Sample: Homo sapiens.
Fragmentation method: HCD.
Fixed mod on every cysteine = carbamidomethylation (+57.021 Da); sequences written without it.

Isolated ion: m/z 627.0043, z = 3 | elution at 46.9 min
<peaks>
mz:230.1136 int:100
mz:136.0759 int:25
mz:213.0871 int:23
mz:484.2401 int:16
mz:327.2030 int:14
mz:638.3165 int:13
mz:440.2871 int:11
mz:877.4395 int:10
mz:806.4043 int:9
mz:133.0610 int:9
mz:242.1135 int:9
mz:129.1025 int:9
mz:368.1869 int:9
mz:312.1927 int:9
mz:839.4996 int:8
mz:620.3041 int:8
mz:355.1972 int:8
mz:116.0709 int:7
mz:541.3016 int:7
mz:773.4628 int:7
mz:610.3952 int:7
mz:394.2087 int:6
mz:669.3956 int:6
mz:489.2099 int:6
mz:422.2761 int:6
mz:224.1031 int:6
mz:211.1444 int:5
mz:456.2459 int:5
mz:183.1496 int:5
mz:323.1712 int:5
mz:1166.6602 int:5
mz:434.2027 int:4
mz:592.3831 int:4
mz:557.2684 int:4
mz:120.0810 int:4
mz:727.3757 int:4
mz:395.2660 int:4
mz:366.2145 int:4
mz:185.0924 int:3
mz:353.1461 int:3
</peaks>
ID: PSGLEPGPAAYGLKPLTPN
Reliability: almost certain, 99%
Other possibilities: none in contention
Theoretical neutral mass: 1877.9887 Da | Mass error: +1.3 ppm | Backbone bonds with an ion: 12 of 18 | Protein match: BTB/POZ domain-containing adapter for CUL3-mediated RhoA degradation protein 1 (KCTD13, Q8WZ19) | Neutral mass: 1877.991 Da
Explained peaks: y1 = 133.0610, Imm-Y = 136.0759, int(PL-28) = 183.1496, b2 = 185.0924, int(PL) = 211.1444, y2-17 = 213.0871, b3-18 = 224.1031, y2 = 230.1136, b3 = 242.1135, int(PLT) = 312.1927, int(PGPA) = 323.1712, a4 = 327.2030, b4 = 355.1972, int(PGPAA) = 394.2087, int(KPLT) = 440.2871, a5 = 456.2459, b5 = 484.2401, y5 = 541.3016, int(PGPAAY) = 557.2684, b7-18 = 620.3041, b7 = 638.3165, y6 = 669.3956, b9 = 806.4043, y8 = 839.4996, b10 = 877.4395